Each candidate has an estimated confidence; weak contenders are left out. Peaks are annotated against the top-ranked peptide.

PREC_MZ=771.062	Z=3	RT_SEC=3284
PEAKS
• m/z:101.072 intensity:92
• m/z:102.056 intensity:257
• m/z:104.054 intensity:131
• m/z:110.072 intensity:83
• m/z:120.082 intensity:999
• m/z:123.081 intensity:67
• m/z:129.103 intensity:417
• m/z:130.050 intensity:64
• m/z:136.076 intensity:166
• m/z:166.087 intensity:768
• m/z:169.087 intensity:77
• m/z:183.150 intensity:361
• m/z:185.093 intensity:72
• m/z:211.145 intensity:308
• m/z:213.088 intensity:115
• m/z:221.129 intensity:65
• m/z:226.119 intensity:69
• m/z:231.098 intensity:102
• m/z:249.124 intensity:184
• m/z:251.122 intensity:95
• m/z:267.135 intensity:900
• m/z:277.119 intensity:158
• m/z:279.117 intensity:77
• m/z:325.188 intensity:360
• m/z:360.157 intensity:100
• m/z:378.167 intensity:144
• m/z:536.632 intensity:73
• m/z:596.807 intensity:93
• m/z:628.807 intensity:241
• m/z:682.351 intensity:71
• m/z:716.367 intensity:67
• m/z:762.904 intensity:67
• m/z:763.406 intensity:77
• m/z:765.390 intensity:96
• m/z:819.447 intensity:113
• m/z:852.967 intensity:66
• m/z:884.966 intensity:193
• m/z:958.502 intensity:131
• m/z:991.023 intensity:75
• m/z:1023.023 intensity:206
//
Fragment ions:
ion	m/z
y1 +F	166.087
y2 +T	267.135
b2 +PL	211.145
b3 +N	325.188
b13++	762.904
b14++ +I	819.447
b15++ +M	884.966
b16++ +F	958.502
b17++ +E	1023.023
y2-H2O	249.124
y3-H2O	378.167
a2	183.150
p-NH3+++	765.390
int(ET-H2O)	213.088
int(ET)	231.098
int(MF-CO)	251.122
int(FE)	277.119
int(MF)	279.117
Q immonium	101.072
E immonium	102.056
M immonium	104.054
F immonium	120.082
b13++ isotope	763.406
Sequences that fit:
1. PLNPKANREKM[Oxidation]TQIMFETF 90%
Modified residues: oxidation on M11
Molecular formula: C102H163N27O30S2
Theoretical neutral mass: 2310.1501 Da
Matched intensity: 76%
Bond coverage: 8 of 18
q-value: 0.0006
Precursor neutral mass: 2310.164 Da
Order not shown by the fragments: P1-L2, P4-Q13

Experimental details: This one is from Mus musculus. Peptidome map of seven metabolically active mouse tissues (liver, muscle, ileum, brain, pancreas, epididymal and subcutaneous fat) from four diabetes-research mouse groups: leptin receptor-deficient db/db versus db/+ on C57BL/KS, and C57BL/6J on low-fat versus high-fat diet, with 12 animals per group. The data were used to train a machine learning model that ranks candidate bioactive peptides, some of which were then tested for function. Conditions of this sample: material: brain; strain: C57BL/KS; genotype: Lepr db/+; health: lean control; time: age 15 weeks. The peptides were measured without protease digestion. Fragmentation: HCD.